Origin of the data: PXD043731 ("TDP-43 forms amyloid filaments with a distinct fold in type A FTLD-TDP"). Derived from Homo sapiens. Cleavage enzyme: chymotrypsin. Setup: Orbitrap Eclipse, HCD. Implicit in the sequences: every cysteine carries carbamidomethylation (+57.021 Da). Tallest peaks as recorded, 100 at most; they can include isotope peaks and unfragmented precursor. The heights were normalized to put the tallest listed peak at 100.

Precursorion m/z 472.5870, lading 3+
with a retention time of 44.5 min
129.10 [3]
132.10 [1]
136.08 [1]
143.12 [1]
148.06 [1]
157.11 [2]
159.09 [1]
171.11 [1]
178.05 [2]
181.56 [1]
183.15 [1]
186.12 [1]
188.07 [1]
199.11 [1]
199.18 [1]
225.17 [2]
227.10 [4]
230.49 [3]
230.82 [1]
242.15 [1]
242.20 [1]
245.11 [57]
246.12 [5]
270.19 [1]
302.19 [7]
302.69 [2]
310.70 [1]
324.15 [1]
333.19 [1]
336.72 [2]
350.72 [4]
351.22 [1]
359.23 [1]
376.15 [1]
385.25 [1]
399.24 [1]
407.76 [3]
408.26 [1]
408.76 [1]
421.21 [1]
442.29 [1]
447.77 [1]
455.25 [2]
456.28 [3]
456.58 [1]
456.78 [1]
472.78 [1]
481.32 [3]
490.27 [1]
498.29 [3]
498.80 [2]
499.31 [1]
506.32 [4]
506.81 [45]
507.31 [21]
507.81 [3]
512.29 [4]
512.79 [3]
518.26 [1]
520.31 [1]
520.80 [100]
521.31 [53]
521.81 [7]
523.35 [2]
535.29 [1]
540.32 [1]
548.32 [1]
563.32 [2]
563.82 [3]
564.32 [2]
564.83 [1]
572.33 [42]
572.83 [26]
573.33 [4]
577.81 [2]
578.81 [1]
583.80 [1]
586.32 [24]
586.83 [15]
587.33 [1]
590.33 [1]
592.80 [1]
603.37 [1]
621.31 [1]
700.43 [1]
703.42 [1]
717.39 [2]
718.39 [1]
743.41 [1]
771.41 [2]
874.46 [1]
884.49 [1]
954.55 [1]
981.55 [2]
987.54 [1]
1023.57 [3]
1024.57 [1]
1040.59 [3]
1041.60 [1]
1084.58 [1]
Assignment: RLPRPPPPEMPE
Match confidence: secure, 99%
Could also be: -
Mods: none | Monoisotopic mass: 1414.7391 Da | Mass error: +0.0 ppm | Intensity explained: 60% | Bond coverage: 9 of 11 | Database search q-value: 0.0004 | Protein's organism: Homo sapiens | Measured neutral mass: 1414.739 Da | Residues the ladder does not order: R1-L2, P3-R4
Fragment assignments: 148.06 y1, 245.11 y2, 376.15 y3, 270.19 b2, 523.35 b4, 310.70 b5(2+), 359.23 b6(2+), 407.76 b7(2+), 456.28 b8(2+), 1040.59 b9, 520.80 b9(2+), 586.32 b10(2+), 227.10 y2-H2O, 506.32 b4-NH3, 603.37 b5-NH3, 302.19 b5-NH3(2+), 700.43 b6-NH3, 350.72 b6-NH3(2+), 399.24 b7-NH3(2+), 447.77 b8-NH3(2+), 1023.57 b9-NH3, 512.29 b9-NH3(2+), 577.81 b10-NH3(2+), 242.20 a2, 324.15 int(PPE), 421.21 int(PPPE), 518.26 int(PPPPE), 246.12 y2 isotope, 302.69 b5-NH3(2+) isotope, 351.22 b6-NH3(2+) isotope, 408.26 b7(2+) isotope, 408.76 b7(2+) 2nd isotope, 456.78 b8(2+) isotope, 512.79 b9-NH3(2+) isotope, 521.31 b9(2+) isotope, 521.81 b9(2+) 2nd isotope, 586.83 b10(2+) isotope, 587.33 b10(2+) 2nd isotope, 1024.57 b9-NH3 isotope, 1041.60 b9 isotope